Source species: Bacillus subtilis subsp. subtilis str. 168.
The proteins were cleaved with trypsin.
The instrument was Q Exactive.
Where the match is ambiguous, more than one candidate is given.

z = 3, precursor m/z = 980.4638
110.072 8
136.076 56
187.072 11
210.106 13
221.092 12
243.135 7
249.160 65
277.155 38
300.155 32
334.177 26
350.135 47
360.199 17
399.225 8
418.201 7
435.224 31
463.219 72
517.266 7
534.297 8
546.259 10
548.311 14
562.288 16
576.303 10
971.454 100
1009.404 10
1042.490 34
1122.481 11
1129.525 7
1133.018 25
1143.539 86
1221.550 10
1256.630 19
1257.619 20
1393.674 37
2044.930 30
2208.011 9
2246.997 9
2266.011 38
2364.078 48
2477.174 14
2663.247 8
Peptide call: unknown
Observed mass: 2938.370 Da